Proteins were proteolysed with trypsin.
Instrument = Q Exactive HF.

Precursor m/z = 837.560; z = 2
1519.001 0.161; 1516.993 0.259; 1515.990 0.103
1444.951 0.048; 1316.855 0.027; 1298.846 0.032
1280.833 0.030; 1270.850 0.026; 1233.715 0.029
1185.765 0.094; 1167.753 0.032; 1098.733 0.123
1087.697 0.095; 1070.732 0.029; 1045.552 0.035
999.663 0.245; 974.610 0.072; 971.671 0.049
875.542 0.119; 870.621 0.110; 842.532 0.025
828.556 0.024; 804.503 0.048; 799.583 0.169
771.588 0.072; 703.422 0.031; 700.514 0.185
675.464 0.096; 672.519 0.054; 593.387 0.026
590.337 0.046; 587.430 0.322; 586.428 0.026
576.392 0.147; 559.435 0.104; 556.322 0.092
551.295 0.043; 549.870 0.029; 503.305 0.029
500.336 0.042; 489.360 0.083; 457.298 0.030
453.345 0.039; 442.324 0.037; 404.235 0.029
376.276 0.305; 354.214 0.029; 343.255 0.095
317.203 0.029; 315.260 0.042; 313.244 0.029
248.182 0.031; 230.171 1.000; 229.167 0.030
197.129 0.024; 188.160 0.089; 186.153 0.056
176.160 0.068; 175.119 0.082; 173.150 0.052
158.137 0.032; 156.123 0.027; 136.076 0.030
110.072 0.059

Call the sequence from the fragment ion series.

Charge 2+ and m/z 837.560 put the neutral mass of the precursor at 1673.105 Da.

y series, read from the C-terminus, starting from water plus a proton (19.018):
y1 376.276: +357.258 = K(+229.16)
y2 489.360: +113.084 = L/I
y3 576.392: +87.032 = S
y4 675.464: +99.072 = V
y5 804.503: +129.039 = E
y6 875.542: +71.039 = A
y7 974.610: +99.068 = V
y8 1087.697: +113.087 = L/I
Taking the last y ion from MH+ leaves 586.42 = K(+229.16) with the terminal +229.16

Take a proton (1.007) as the start and read the b series from the N-terminus:
b1 587.430: +586.423 = K(+229.16) with the terminal +229.16
b2 700.514: +113.084 = L/I
b3 799.583: +99.069 = V
b4 870.621: +71.038 = A
b5 999.663: +129.042 = E
b6 1098.733: +99.070 = V
b7 1185.765: +87.032 = S
b8 1298.846: +113.081 = L/I
Interval from the last b ion to the full peptide (MH+ less H2O): 357.26 = K(+229.16)

Matched to (tmt)-K(tmt)LVAEVSLK(tmt), 1673.106 Da calc. The masses do not tell L from I, so that choice is not read from the ladders.

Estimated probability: 99%
Matched peaks:
230.171  whole tag
587.430  b1
376.276  y1
999.663  b5
700.514  b2
799.583  b3
576.392  y3
1098.733  b6
875.542  y6
870.621  b4
559.435  a1
675.464  y4
1087.697  y8
1185.765  b7
489.360  y2
974.610  y7
771.588  a3
672.519  a2
971.671  a5
804.503  y5
500.336  b5^2
1167.753  b7-H2O
1298.846  b8
1280.833  b8-H2O
1070.732  a6
549.870  b6^2
593.387  b7^2
1270.850  a8
828.556  precursor-H2O^2